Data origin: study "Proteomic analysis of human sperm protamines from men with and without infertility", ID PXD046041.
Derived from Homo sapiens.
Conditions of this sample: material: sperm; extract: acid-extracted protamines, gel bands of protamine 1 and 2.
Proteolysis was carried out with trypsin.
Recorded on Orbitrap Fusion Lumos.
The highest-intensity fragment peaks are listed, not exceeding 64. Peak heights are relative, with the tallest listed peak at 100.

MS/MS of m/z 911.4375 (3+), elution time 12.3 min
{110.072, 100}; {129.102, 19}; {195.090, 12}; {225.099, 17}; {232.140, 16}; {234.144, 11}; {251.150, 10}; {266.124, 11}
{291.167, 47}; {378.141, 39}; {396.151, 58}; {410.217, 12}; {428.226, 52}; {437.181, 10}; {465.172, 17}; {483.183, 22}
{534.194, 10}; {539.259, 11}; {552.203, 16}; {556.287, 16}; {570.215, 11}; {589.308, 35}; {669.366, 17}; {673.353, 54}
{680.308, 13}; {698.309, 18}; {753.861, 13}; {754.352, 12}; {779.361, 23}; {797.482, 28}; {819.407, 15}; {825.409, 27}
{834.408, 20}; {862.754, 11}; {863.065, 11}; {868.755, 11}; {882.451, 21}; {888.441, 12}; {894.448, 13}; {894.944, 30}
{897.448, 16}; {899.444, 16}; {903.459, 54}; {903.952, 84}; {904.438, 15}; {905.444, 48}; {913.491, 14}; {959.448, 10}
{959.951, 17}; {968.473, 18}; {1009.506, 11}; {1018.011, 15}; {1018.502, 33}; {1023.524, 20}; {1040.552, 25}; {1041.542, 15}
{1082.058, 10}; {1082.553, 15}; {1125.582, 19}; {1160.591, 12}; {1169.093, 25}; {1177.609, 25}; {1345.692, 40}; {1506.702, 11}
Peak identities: [(234.144, "y2 +SK"), (291.167, "y3 +G"), (428.226, "y4 +H"), (556.287, "y5 +Q"), (669.366, "y6 +L"), (1040.552, "y9 +QDK"), (1177.609, "y10 +H"), (589.308, "y10^2"), (1345.692, "y12 +PA"), (673.353, "y12^2"), (903.952, "y16^2"), (968.473, "y17^2 +Q[+0.9840]"), (1018.011, "y18^2 +V"), (1082.058, "y19^2 +K"), (1125.582, "y20^2 +S"), (1169.093, "y21^2 +S"), (825.409, "y22^3 +H"), (396.151, "b3 +EEH"), (483.183, "b4 +S"), (570.215, "b5 +S"), (698.309, "b6 +K"), (129.102, "y1-H2O"), (410.217, "y4-H2O"), (539.259, "y5-NH3"), (1023.524, "y9-NH3"), (1160.591, "y10-NH3"), (894.944, "y16-H2O^2"), (959.951, "y17-NH3^2"), (1009.506, "y18-NH3^2"), (378.141, "b3-H2O"), (465.172, "b4-H2O"), (552.203, "b5-H2O"), (680.308, "b6-H2O"), (779.361, "b7-H2O"), (905.444, "precursor-H2O^3"), (195.090, "internal-HG"), (225.099, "internal-HS"), (266.124, "internal-HQ"), (110.072, "Imm-H"), (1082.553, "y19^2+i")]
Peptide matches:
1. EEHSSKVQ[+0.9840]TSLC[+57.0215]PAHQDKLQHGSK (95%)
Mass error: -2.8 ppm
Matched intensity: 73%
Cleavages seen: 15 of 23
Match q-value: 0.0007
From protein: Semenogelin-1 (SEMG1, P04279)
Location: 228-251
Protein's organism: Homo sapiens
Observed mass: 2731.291 Da
Stretches of unproven order: T9-C12, P13-A14, Q16-K18, S23-K24